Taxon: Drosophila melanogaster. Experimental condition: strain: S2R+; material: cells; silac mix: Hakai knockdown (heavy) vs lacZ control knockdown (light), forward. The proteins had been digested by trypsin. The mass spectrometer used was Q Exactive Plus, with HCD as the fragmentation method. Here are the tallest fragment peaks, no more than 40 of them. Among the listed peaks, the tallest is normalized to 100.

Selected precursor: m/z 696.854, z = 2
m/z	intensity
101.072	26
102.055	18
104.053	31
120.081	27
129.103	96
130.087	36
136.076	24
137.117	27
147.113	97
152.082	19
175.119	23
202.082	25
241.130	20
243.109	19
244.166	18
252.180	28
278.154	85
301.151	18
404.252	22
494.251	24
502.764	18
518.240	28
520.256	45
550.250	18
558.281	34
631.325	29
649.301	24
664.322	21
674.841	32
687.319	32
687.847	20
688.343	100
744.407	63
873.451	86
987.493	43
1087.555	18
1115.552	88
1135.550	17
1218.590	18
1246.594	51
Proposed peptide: TRMELLENQMK, very high, 99%
Calculated monoisotopic mass: 1391.6901 Da; Explained intensity: 76%; Bond coverage: 9 of 10; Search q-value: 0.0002; From protein: ATP-binding cassette sub-family F member 2 (Dmel\CG9281, Q9VXR5); Protein's organism: Drosophila melanogaster; Observed mass: 1391.693 Da; Order not fixed by the main ion series: T1-R2
Fragment matches: {"101.072": "immonium Q", "102.055": "immonium E", "104.053": "immonium M", "129.103": "y1-H2O", "130.087": "y1-NH3", "147.113": "y1", "241.130": "b2-NH3", "243.109": "internal-NQ", "278.154": "y2", "494.251": "b8^2", "502.764": "y8^2", "518.240": "b4", "520.256": "y4", "558.281": "b9^2", "631.325": "b5", "649.301": "y5", "687.847": "p-H2O^2", "688.343": "p-NH3^2", "744.407": "b6", "873.451": "b7", "987.493": "b8", "1087.555": "a9", "1115.552": "b9", "1135.550": "y9", "1246.594": "b10"}